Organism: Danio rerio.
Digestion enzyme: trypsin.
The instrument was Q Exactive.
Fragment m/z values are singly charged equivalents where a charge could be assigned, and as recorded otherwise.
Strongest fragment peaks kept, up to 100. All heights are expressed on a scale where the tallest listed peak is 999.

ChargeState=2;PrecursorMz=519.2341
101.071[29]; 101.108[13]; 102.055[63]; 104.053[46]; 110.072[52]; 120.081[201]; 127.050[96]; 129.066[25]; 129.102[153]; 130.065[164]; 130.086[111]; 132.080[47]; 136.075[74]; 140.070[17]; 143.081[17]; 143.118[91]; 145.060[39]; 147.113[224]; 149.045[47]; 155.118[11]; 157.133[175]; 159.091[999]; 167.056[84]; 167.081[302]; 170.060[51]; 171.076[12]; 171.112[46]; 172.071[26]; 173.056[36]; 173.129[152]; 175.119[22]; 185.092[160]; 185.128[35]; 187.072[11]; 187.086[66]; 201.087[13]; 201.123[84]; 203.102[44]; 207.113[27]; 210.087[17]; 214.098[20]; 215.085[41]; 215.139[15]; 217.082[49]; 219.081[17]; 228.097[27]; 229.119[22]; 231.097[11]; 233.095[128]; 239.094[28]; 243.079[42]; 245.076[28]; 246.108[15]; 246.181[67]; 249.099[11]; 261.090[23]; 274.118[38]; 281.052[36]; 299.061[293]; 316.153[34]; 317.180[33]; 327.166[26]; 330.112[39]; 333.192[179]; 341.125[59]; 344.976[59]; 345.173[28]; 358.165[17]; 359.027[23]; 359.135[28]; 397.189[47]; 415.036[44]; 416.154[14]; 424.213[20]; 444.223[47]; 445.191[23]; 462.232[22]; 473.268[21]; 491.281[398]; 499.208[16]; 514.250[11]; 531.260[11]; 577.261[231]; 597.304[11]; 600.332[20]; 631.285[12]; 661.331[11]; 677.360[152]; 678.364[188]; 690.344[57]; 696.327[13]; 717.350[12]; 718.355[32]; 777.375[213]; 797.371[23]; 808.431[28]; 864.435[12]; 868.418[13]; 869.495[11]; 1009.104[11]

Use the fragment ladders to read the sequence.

Given a precursor m/z of 519.2341 and a charge of 2+, the neutral mass equals 1036.454 Da.

y series, reading in from the C-terminus, initial value water plus a proton (19.018):
y1 147.113: +128.095 = K
y2 333.192: +186.079 = W
y3 462.232: +129.040 = E
y4 577.261: +115.029 = D
y5 690.344: +113.083 = L/I
y6 777.375: +87.031 = S
Interval from the last y ion to the full peptide (MH+): 260.09 = a gap, perhaps E + M

Result: <260.09>SLDEWK, incomplete where a mass is shown. Leu and Ile weigh the same, so both are written L.

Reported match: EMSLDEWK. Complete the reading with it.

260.09: EM, 260.083 by calculation
The peptide's calculated mass is 1036.454 Da.

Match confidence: near certain, 99%
Peak annotations: 101.108 -> immonium K; 102.055 -> a1; 104.053 -> immonium M; 129.102 -> y1-H2O; 130.086 -> y1-NH3; 147.113 -> y1; 159.091 -> immonium W; 233.095 -> a2; 243.079 -> b2-H2O; 261.090 -> b2; 330.112 -> b3-H2O; 333.192 -> y2; 444.223 -> y3-H2O; 445.191 -> int SLDE; 462.232 -> y3; 577.261 -> y4; 690.344 -> y5; 777.375 -> y6